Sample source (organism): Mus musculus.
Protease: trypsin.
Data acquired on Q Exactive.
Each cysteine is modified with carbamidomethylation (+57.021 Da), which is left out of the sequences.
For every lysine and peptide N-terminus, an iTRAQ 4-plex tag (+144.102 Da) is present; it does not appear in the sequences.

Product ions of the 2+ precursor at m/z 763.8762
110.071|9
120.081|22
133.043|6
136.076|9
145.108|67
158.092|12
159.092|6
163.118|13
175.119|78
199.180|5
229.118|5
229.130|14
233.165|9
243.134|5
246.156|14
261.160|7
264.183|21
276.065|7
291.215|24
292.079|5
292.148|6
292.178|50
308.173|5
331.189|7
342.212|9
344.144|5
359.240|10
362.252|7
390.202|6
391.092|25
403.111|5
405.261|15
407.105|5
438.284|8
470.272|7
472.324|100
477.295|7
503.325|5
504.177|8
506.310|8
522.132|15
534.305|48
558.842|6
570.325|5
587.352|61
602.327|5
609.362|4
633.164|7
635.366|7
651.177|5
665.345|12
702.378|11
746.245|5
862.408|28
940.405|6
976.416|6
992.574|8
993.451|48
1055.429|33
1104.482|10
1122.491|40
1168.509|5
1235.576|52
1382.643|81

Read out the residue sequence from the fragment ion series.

A precursor at m/z 763.8762 with charge 2+ means a neutral mass of 1525.738 Da.

y series, C-terminal residue first, counted from water plus a proton (19.018):
y1 175.119: +156.101 = R
y2 246.156: +71.037 = A
y3 359.240: +113.084 = L/I
y4 472.324: +113.084 = L/I
y5 587.352: +115.028 = D
y6 702.378: +115.026 = D
y7 862.408: +160.030 = C(+57.02)
y8 993.451: +131.043 = M
y9 1122.491: +129.040 = E
y10 1235.576: +113.085 = L/I
Gap between the last y ion and the whole peptide (MH+): 291.17 = F with the terminal +144.10

b series, read from the N-terminus, beginning at a proton (1.007):
b1 292.178: +291.171 = F with the terminal +144.10
b2 405.261: +113.083 = L/I
b3 534.305: +129.044 = E
b4 665.345: +131.040 = M
b6 940.405: +275.060 = maybe C(+57.02) + D; order not shown
b7 1055.429: +115.024 = D
b8 1168.509: +113.080 = L/I
Subtract the last b ion from the whole peptide (MH+, less water): 340.23 = an open gap

Record: peptide FLEMCDDLLAR, matched; mass 1525.739 Da, calculated. Caveat: nothing in these steps tells L from I.

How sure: 99%
Fragment assignments: 120.081 is imm. F, 133.043 is imm. C(cam), 145.108 is tag ion, 158.092 is y1-NH3, 175.119 is y1, 229.118 is internal DL, 229.130 is y2-NH3, 243.134 is internal LE, 246.156 is y2, 264.183 is a1, 276.065 is internal CD, 292.079 is internal MC, 292.178 is b1, 342.212 is y3-NH3, 344.144 is internal DDL, 359.240 is y3, 391.092 is internal CDD, 405.261 is b2, 407.105 is internal MCD, 472.324 is y4, 504.177 is internal CDDL, 506.310 is a3, 522.132 is internal MCDD, 534.305 is b3, 570.325 is y5-NH3, 587.352 is y5, 665.345 is b4, 702.378 is y6, 862.408 is y7, 940.405 is b6, 976.416 is y8-NH3, 993.451 is y8, 1055.429 is b7, 1104.482 is y9-H2O, 1122.491 is y9, 1168.509 is b8, 1235.576 is y10